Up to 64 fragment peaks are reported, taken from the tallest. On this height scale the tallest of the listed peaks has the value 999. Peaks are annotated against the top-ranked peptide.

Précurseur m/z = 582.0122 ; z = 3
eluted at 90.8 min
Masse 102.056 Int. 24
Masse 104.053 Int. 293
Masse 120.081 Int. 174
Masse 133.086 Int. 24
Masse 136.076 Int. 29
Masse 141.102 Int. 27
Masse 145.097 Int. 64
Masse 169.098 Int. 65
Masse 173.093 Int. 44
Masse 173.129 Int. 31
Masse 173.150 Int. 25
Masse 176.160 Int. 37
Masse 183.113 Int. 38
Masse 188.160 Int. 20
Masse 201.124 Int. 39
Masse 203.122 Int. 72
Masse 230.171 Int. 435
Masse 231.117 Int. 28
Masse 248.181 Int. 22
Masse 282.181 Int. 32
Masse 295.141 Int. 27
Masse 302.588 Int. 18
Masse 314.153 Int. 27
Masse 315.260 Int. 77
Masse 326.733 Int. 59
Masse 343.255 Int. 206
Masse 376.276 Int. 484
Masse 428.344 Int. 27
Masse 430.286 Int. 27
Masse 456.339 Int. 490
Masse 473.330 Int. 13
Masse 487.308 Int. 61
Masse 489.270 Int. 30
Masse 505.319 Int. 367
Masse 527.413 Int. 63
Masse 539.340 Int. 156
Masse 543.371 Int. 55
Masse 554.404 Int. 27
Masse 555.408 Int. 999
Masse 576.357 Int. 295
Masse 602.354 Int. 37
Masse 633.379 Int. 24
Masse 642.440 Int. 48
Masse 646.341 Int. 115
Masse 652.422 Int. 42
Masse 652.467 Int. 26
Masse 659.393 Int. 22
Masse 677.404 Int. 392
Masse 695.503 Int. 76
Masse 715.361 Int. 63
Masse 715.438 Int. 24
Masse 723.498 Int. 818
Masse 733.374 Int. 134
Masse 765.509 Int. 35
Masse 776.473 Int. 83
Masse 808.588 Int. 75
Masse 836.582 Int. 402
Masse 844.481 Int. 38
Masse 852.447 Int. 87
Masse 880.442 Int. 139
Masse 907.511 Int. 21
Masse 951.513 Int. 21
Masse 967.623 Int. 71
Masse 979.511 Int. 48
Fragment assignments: 376.276 y1, 539.340 y2, 652.422 y3, 765.509 y4, 646.341 b4, 733.374 b5, 880.442 b6, 979.511 b7, 715.361 b5-H2O, 852.447 a6, 951.513 a7, 120.081 immonium F, 136.076 immonium Y, 230.171 tag ion
Likeliest peptide: (+229.16)-GPFDSFVILYK(+229.16) (0.99)
Chemical formula: C80[13C]8H132N14[15N]2O20
Calculated monoisotopic mass: 1743.0013 Da
Explained intensity: 25%
Bond coverage: 7 of 10
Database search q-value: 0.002
Measured neutral mass: 1743.015 Da
Likely co-fragmented peptide: (+229.16)-ILVPALMVTAEK(+229.16) (3+, m/z 581.70): 456.339 b2, 505.319 y2, 555.408 b3, 576.357 y3, 677.404 y4, 723.498 b5, 776.473 y5, 836.582 b6, 907.511 y6, 967.623 b7

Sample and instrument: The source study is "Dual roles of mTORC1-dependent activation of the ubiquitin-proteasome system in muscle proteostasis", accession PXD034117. The sample was sourced from Mus musculus. The sample: material: skeletal muscle. Digestion protease: trypsin. MS used: Q Exactive HF.